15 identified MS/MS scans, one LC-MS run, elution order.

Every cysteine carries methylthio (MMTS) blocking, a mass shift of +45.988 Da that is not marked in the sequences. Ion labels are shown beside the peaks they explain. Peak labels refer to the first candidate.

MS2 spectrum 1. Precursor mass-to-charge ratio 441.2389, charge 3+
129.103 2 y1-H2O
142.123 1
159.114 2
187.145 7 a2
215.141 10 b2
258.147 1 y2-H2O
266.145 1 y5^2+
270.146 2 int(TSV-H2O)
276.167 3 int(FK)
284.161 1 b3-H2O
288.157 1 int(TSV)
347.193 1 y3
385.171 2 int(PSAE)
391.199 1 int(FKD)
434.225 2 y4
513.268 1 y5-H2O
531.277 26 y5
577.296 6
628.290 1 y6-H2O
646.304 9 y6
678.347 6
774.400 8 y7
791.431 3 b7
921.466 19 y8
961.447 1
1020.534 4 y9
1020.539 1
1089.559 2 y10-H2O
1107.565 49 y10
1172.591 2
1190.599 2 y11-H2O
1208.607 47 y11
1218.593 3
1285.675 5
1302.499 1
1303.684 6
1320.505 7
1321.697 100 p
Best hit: ITSVFKDPSAEK [99%]

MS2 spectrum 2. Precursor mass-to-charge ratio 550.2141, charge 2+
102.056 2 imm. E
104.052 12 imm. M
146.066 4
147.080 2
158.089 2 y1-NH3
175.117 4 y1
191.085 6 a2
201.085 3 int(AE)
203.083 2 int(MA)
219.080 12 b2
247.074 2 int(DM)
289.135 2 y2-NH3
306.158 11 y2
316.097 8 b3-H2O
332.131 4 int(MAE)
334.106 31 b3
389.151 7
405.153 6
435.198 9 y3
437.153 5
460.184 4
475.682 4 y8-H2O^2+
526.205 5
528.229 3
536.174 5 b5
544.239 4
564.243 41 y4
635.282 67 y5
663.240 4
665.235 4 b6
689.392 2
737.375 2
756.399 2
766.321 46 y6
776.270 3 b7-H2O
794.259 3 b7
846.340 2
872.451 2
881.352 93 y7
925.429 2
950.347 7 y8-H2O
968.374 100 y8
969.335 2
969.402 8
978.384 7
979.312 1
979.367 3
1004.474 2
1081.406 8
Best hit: MSDMAEEMR [99%]

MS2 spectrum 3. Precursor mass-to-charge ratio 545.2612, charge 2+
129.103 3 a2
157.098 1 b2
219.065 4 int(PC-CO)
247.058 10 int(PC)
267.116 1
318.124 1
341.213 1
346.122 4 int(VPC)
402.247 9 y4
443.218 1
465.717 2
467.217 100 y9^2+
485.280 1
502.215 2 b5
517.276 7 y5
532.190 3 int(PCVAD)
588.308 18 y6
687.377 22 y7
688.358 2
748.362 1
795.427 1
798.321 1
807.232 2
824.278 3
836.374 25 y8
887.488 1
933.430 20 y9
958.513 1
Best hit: GVPCVADGGLR [99%]

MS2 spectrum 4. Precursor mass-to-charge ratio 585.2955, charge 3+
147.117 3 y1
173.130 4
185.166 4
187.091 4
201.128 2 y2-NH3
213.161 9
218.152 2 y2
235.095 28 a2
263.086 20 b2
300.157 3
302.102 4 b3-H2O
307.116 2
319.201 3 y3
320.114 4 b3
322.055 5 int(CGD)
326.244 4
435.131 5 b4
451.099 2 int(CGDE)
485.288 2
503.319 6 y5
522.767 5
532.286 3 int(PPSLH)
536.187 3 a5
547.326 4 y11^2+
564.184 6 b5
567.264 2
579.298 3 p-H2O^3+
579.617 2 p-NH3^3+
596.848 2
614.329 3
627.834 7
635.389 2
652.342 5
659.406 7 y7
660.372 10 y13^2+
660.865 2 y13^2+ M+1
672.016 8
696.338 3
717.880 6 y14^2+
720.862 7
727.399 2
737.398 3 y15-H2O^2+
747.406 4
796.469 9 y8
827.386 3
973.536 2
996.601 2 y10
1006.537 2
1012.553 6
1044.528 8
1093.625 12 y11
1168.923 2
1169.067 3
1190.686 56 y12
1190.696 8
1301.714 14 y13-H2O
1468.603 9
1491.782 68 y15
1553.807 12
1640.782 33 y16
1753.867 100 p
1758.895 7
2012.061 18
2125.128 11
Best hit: LCGDEPPSLHGVAITAK [99%]

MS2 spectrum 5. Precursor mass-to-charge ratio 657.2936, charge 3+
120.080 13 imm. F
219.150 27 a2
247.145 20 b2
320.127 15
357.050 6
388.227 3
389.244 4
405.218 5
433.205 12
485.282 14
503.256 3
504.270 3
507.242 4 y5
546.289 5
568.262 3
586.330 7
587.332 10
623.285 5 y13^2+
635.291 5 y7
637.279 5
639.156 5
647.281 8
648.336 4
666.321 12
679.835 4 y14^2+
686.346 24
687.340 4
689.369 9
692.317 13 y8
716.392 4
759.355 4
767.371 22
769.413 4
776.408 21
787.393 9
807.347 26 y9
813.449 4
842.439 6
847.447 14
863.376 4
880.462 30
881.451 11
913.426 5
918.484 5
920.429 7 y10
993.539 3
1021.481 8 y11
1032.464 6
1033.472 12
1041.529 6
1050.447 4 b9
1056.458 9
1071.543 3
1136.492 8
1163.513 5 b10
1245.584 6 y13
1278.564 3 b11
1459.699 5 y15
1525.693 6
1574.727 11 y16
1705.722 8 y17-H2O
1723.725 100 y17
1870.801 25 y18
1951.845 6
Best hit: VFCDTLSHTIDGGASDASK [99%]

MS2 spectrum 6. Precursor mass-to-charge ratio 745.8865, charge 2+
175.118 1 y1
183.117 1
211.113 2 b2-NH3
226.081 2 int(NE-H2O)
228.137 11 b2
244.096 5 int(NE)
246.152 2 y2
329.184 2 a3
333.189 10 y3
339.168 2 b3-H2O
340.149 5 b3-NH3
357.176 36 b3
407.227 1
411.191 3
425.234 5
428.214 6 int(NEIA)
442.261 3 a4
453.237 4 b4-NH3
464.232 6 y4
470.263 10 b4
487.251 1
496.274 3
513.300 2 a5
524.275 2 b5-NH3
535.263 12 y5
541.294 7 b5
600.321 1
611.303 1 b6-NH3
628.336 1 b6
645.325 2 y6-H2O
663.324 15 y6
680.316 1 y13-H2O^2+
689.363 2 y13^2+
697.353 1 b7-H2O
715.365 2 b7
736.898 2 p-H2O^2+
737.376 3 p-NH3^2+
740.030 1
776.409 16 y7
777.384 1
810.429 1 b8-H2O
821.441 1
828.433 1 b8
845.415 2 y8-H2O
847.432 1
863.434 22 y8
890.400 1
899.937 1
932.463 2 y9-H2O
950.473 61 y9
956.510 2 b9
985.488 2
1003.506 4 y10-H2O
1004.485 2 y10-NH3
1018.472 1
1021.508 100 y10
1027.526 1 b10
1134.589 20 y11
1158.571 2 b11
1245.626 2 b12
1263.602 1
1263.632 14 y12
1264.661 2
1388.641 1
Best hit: LNEIASSLQAMSAR [99%]

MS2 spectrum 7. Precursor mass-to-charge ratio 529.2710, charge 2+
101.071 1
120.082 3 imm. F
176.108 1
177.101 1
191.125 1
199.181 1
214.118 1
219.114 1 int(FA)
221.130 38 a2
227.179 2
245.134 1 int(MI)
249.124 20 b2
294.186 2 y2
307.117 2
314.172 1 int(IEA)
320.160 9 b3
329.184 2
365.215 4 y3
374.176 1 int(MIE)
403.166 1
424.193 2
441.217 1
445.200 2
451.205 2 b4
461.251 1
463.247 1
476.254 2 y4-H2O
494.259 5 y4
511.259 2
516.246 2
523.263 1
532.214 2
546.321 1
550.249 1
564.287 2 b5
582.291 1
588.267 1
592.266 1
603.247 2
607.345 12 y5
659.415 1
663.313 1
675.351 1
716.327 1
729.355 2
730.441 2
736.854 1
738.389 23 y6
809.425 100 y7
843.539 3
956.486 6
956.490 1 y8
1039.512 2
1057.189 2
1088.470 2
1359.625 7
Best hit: TFAMIEAFK [99%]

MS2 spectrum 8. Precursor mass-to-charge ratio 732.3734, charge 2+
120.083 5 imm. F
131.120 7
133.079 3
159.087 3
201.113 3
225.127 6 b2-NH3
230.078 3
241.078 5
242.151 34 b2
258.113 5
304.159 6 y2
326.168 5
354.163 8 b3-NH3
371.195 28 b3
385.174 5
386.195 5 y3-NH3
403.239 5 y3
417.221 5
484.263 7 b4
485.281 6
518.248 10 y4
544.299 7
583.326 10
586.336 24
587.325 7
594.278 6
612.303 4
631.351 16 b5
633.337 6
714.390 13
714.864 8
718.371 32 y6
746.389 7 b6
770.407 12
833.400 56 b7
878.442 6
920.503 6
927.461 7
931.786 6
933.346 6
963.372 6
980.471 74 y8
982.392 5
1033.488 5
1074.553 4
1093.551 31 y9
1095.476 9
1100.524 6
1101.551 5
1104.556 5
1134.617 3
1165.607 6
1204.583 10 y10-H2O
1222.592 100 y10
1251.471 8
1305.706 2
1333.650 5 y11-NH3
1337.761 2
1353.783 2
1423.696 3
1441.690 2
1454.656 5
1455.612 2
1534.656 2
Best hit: LQELFDSLDVER [99%]

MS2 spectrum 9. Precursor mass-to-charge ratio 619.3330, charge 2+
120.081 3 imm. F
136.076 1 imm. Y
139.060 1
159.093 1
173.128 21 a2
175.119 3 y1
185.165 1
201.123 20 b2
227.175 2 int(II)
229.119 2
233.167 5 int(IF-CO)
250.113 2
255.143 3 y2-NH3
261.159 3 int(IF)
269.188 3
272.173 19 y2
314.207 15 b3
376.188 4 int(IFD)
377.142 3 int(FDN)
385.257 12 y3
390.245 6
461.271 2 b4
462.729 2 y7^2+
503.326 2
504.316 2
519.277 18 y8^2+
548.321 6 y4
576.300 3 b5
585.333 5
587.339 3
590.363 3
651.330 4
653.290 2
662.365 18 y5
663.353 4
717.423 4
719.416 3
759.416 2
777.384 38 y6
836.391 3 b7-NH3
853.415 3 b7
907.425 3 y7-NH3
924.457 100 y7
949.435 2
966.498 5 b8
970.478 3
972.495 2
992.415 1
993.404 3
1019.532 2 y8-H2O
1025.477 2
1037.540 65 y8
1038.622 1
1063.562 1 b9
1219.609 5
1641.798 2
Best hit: SIIFDNYLPR [99%]

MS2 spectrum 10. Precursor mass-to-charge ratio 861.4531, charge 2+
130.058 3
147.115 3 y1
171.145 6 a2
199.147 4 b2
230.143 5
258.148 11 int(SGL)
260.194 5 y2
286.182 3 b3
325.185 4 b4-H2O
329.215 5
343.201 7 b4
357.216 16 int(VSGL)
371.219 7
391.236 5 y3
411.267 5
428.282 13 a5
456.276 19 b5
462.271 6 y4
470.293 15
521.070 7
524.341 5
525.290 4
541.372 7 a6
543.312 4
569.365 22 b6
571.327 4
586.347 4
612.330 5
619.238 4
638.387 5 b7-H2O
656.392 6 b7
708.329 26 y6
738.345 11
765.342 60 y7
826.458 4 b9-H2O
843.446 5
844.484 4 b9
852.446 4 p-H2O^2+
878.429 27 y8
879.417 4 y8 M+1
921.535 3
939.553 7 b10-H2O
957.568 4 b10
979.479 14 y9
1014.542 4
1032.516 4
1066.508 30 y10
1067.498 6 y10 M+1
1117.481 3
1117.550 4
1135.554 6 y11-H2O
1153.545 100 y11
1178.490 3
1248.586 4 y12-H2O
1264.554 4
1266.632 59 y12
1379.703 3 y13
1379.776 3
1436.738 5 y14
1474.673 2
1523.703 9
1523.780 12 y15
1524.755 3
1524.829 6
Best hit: VVSGLISSTLGPCAMLK [99%]

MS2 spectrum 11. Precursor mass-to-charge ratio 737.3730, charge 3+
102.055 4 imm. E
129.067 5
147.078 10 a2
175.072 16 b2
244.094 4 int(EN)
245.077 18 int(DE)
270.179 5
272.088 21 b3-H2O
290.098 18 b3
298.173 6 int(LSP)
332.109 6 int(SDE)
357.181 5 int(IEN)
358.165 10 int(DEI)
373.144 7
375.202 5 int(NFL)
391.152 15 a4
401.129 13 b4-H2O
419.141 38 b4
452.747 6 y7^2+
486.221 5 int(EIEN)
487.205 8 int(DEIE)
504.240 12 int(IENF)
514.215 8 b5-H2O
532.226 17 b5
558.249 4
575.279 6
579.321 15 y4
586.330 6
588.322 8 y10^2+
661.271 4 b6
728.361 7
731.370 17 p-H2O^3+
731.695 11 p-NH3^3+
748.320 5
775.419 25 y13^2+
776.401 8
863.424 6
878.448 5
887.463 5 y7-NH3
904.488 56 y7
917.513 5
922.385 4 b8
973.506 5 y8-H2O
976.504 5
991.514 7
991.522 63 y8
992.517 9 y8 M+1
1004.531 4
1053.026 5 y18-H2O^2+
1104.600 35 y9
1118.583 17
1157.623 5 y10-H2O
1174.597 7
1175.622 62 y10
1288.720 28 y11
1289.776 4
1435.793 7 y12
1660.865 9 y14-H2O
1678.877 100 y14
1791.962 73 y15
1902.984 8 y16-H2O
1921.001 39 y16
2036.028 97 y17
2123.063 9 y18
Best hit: SSDEIENFLALSPLDRFEK [99%]

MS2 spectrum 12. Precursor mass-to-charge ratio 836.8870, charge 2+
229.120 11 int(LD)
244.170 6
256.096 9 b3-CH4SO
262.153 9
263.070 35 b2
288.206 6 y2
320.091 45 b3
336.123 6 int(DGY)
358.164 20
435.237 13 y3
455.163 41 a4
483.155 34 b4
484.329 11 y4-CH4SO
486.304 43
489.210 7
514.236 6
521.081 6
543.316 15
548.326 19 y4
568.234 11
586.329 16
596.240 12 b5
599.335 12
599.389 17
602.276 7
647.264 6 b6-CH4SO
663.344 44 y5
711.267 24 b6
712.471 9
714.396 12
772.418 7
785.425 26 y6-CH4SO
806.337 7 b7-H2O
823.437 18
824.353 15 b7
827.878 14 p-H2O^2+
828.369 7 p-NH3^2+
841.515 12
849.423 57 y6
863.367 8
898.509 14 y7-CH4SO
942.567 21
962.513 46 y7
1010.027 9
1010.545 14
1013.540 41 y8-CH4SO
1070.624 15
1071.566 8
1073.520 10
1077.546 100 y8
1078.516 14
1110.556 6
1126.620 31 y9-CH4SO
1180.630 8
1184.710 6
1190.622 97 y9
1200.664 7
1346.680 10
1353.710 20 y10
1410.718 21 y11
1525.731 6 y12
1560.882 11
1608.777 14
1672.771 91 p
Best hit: M(+15.99)DGYLDLWDLM(+15.99)LR [99%]

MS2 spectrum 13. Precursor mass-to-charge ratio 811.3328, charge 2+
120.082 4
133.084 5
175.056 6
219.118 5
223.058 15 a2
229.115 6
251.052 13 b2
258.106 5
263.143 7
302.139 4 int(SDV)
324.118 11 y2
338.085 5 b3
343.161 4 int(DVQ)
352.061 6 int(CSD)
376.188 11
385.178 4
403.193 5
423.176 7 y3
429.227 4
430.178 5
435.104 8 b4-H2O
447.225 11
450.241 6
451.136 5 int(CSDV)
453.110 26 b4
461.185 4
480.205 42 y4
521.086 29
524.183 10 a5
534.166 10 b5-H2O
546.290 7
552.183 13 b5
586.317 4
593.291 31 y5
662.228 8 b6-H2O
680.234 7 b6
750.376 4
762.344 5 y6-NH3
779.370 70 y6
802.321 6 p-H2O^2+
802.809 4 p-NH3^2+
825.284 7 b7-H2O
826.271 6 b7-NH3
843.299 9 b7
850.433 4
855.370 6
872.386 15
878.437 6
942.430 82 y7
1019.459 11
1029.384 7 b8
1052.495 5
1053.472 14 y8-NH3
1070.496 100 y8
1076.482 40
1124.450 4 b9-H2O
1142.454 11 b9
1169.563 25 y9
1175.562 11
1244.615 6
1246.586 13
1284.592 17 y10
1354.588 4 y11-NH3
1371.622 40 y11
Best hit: TCSDVQYWLGVCR [99%]

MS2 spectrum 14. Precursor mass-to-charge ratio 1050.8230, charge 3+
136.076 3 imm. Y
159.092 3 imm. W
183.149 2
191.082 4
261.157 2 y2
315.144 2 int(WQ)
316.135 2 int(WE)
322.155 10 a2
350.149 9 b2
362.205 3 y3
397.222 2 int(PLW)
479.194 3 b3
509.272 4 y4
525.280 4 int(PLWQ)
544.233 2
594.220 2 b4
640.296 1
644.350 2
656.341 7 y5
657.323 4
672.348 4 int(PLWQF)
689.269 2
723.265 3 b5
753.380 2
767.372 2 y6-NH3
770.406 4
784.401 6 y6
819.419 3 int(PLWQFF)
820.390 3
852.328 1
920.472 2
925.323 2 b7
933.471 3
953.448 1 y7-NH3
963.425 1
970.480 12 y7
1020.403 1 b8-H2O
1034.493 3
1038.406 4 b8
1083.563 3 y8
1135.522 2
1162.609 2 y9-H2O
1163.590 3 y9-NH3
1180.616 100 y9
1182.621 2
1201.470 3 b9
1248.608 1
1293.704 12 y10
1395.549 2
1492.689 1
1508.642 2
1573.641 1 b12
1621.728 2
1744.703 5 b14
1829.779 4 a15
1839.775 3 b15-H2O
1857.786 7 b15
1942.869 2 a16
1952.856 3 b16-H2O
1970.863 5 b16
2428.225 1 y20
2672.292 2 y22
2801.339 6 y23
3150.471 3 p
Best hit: YWEDESDLYKEDGNLLPLWQFFTNK [99%]

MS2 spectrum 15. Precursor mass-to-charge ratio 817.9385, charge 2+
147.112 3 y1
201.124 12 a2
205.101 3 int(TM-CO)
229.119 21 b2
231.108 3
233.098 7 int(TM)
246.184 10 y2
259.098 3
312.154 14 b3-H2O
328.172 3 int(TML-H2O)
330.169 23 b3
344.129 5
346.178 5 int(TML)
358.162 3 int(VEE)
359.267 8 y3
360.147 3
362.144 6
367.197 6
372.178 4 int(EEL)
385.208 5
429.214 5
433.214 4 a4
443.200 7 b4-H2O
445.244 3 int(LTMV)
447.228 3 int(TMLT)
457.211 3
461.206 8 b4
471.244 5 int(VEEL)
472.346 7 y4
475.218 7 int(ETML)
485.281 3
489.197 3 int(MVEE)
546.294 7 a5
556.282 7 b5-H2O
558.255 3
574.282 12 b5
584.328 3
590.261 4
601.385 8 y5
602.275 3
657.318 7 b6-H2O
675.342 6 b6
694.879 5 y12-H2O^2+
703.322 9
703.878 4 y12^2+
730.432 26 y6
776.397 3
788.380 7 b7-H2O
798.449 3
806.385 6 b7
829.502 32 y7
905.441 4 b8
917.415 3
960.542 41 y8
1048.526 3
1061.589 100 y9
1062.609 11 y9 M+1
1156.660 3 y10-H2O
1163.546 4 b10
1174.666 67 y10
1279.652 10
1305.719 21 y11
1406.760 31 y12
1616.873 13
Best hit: VETMLTMVEELIVK [99%]

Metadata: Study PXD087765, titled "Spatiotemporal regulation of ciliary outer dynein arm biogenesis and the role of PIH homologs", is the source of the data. In terms of species, the sample is from Trypanosoma brucei. Protein digestion was performed with trypsin. Run on TripleTOF 5600.